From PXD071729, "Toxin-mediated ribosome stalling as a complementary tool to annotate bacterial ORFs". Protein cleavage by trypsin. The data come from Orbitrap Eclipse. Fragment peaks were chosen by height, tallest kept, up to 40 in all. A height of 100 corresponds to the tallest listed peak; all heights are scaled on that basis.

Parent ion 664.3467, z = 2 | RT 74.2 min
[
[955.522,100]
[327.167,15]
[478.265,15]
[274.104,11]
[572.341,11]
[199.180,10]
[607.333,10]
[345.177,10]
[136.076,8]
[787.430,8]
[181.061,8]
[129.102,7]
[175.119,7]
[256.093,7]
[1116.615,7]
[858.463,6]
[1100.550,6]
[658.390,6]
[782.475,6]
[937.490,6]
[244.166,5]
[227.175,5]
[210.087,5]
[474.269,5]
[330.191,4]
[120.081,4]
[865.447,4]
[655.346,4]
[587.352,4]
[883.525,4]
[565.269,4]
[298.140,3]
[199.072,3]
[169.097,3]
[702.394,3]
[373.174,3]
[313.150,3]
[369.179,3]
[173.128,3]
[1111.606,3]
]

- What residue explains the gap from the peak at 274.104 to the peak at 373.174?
  The residue mass of valine (V) is 99.068, which matches the gap of 99.070.

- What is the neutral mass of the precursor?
  Using (m/z − 1.00728) × 2, the mass is 1326.679 Da.

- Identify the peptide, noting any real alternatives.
    ESGVPAEALALDR 0.99

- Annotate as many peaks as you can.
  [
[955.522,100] y9
[327.167,15] n/a
[478.265,15] y9++
[274.104,11] b3
[572.341,11] n/a
[199.180,10] n/a
[607.333,10] n/a
[345.177,10] a4
[136.076,8] n/a
[787.430,8] y7
[181.061,8] n/a
[129.102,7] n/a
[175.119,7] y1
[256.093,7] b3-H2O
[1116.615,7] n/a
[858.463,6] y8
[1100.550,6] n/a
[658.390,6] y6
[782.475,6] n/a
[937.490,6] n/a
[244.166,5] n/a
[227.175,5] n/a
[210.087,5] n/a
[474.269,5] y4
[330.191,4] n/a
[120.081,4] n/a
[865.447,4] n/a
[655.346,4] precursor-H2O++
[587.352,4] y5
[883.525,4] n/a
[565.269,4] n/a
[298.140,3] PAE internal
[199.072,3] b2-H2O
[169.097,3] PA internal
[702.394,3] n/a
[373.174,3] b4
[313.150,3] n/a
[369.179,3] PAEA internal
[173.128,3] n/a
[1111.606,3] y11
]

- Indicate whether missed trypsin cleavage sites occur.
  None.